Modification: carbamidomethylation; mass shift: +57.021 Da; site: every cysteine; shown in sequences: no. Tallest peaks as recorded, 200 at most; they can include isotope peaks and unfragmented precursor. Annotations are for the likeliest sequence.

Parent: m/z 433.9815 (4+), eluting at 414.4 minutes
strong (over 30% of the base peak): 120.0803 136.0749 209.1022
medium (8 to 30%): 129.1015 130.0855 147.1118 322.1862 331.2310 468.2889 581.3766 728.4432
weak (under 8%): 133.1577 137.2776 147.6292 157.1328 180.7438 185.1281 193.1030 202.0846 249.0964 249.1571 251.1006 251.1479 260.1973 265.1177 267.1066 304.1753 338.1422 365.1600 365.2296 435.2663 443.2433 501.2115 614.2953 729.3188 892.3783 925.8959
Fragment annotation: Imm-F at 120.0803, y1-H2O at 129.1015, y1-NH3 at 130.0855, Imm-Y at 136.0749, y1 at 147.1118, internal AI-CO at 157.1328, internal AI at 185.1281, internal HA at 209.1022, internal EH-H2O at 249.0964, a2 at 249.1571, internal LH at 251.1479, y2 at 260.1973, internal EH at 267.1066, internal HAI at 322.1862, y3 at 331.2310, y11+++ at 443.2433, y4 at 468.2889, internal YEHA at 501.2115, y5 at 581.3766, b5 at 614.2953, y6 at 728.4432
What it could be:
1. LYEHAIDYFLHAIK [high]
Formula: C84H121N19O21; Calculated mass: 1731.8984 Da; Precursor mass error: -0.9 ppm; Explained intensity: 83%; Bonds covered: 8 of 13; Protein: vesicle-fusing ATPase (TRIADDRAFT_63201, B3RJ28); Position in protein: 31-44; Precursor neutral mass: 1731.897 Da

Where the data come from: Species sampled: Trichoplax sp. H2. Experimental condition: material: whole animals. The protein sample was treated with trypsin for digestion. Spectra were acquired by HCD fragmentation; the instrument was Q Exactive.